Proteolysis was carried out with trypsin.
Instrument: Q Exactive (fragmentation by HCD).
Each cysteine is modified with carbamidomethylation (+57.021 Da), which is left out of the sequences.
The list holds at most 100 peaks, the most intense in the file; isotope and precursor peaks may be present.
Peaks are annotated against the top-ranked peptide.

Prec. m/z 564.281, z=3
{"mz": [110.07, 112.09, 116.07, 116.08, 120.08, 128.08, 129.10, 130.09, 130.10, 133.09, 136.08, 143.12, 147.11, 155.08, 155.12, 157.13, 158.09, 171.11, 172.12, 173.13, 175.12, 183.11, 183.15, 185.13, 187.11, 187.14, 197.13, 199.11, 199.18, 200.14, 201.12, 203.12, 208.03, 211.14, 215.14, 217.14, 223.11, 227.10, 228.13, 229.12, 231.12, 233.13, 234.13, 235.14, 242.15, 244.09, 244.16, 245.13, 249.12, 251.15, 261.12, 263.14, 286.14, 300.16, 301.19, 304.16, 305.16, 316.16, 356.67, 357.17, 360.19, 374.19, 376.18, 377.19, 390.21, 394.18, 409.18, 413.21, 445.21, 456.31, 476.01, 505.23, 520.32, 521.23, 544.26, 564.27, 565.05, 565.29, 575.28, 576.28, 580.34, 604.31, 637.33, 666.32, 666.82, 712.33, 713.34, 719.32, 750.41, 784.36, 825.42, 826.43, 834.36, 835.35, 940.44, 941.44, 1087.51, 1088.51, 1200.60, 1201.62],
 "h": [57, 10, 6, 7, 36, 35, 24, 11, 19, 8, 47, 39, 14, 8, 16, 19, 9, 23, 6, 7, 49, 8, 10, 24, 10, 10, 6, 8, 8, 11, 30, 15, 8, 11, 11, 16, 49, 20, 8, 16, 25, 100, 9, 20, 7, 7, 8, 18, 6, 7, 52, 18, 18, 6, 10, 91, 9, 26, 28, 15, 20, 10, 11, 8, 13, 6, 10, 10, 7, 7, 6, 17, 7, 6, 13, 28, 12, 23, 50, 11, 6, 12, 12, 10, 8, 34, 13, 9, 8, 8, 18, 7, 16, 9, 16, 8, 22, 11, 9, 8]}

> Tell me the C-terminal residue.
Arginine [R].

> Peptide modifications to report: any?
No modifications to list.

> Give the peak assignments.
mz,ion
110.07,imm H
112.09,imm R-NH3
120.08,imm F
136.08,imm Y
158.09,y1-NH3
175.12,y1
201.12,internal DL-CO
203.12,internal VM-CO
217.14,internal ML-CO
229.12,internal DL
231.12,internal VM
233.13,a2
234.13,a2 13C
235.14,internal YV-CO
245.13,internal ML
251.15,internal LH
261.12,b2
263.14,internal YV
304.16,y2
305.16,y2 13C
356.67,y6^2
357.17,y6^2 13C
360.19,b3
376.18,internal LFD
394.18,internal YVM
409.18,internal HGVD
413.21,y7^2
544.26,y9^2
575.28,y5
576.28,y5 13C
604.31,b5
666.32,y11^2
666.82,y11^2 13C
712.33,y6
713.34,y6 13C
825.42,y7
826.43,y7 13C
940.44,y8
941.44,y8 13C
1087.51,y9
1088.51,y9 13C
1200.60,y10

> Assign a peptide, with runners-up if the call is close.
PYVMLFDLHGVDER
Confidence: high
Competing matches: none close

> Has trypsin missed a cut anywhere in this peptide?
Missed cleavages: none.

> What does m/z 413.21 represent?
The peak at m/z 413.21 is assigned to y7^2, which represents the last 7 residues (LHGVDER), charge 2+.

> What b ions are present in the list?
b2, b3 and b5.

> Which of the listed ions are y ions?
y1, y2, y5, y6, y7, y8, y9, y10 and y11.